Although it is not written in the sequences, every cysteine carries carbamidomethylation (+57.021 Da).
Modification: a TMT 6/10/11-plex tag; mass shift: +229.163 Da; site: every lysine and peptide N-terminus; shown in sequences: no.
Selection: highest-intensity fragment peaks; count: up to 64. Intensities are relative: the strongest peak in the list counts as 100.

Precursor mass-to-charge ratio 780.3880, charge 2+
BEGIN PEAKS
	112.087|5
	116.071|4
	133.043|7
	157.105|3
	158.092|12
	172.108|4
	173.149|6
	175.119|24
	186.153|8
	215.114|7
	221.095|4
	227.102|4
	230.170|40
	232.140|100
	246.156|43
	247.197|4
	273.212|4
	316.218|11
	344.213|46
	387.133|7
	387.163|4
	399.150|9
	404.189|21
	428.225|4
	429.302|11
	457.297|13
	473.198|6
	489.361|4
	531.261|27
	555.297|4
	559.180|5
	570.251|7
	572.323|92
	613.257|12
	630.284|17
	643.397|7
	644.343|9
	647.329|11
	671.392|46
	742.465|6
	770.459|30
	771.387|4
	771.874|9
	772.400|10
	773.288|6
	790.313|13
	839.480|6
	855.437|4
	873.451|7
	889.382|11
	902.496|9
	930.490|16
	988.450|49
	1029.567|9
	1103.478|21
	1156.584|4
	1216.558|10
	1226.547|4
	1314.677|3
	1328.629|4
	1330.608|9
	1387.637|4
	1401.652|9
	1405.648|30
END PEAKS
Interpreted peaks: 175.12 is y1 +R, 232.14 is y2 +G, 404.19 is y4 +GD, 630.28 is y6 +PE, 790.31 is y7 +C, 889.38 is y8 +V, 988.45 is y9 +V, 1103.48 is y10 +D, 1216.56 is y11 +I, 344.21 is b1 +N, 457.30 is b2 +I, 572.32 is b3 +D, 671.39 is b4 +V, 770.46 is b5 +V, 930.49 is b6 +C, 1156.58 is b8 +PE, 1328.63 is b10 +GD, 158.09 is y1-17, 215.11 is y2-17, 387.16 is y4-17, 613.26 is y6-17, 773.29 is y7-17, 555.30 is b3-17, 316.22 is a1, 429.30 is a2, 643.40 is a4, 742.47 is a5, 902.50 is a6, 771.39 is precursor-18^2, 771.87 is precursor-17^2, 227.10 is int(PE), 387.13 is int(CPE), 399.15 is int(PEGD), 112.09 is imm(R-17), 133.04 is imm(C(cam)), 230.17 is cleaved tag
Proposed peptides:
  NIDVVCPEGDGR, 99%
Modifications: only the fixed ones
Chemical formula: C61[13C]4H107N18[15N]O23S
Matched intensity: 74%
Backbone bonds with an ion: 9 of 11
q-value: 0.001
From protein: Protease 1 (P15636)
Neutral mass: 1558.761 Da
Order taken from the database: P7-E8, G9-D10

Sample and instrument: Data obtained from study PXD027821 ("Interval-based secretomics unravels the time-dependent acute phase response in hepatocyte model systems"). Organism: Homo sapiens. Sample details: material: secretome (cell culture supernatant). The peptides come from proteins digested with trypsin. Instrument = Q Exactive.